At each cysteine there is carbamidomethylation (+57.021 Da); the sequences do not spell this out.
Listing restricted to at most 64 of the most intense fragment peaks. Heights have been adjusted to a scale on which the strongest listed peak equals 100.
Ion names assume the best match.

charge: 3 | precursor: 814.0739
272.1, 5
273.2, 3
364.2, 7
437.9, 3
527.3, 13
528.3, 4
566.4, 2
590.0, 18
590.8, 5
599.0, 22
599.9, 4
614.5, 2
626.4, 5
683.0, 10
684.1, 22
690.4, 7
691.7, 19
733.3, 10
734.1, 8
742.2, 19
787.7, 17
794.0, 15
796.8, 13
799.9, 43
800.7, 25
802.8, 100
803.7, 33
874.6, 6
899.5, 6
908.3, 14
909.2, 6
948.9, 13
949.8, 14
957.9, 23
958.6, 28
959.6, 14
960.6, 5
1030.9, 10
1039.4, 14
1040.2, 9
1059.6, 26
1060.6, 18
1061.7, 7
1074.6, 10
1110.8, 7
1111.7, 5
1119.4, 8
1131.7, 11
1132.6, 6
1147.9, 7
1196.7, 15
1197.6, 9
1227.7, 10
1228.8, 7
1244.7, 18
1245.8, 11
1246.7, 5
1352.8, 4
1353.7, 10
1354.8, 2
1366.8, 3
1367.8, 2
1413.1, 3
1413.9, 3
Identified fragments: 958.6 = y8, 1059.6 = y9, 957.9 = b17^2, 684.1 = y12^2, 599.0 = y10^2, 742.2 = b13^2, 691.7 = b12^2, 590.0 = y10-H2O^2, 1060.6 = y9+i, 1244.7 = b11, 1196.7 = y10, 908.3 = b16^2, 1039.4 = b18^2, 949.8 = y17^2, 959.6 = y8+i, 527.3 = y4, 1131.7 = b10, 1245.8 = b11+i, 1227.7 = b11-NH3, 1074.6 = b9, 1197.6 = y10+i, 1119.4 = b19^2, 364.2 = y3, 1228.8 = b11-NH3+i, 1147.9 = b20^2, 690.4 = b5, 874.6 = b7, 1132.6 = b10+i, 626.4 = y5, 528.3 = y4+i, 437.9 = b7^2, 1366.8 = y12, 566.4 = b10^2, 1367.8 = y12+i
Matches:
  [Carbamyl]-RTELFIAAEGIHTGQFVYCGK - 0.75

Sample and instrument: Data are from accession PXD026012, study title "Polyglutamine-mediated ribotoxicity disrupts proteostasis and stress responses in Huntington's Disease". Species in the dataset: Homo sapiens and Mus musculus. Experimental condition: method: CID, ion trap MS/MS peak list (MaxQuant). The proteins were cleaved with trypsin. The fragment scans are low resolution (about ±0.5 m/z).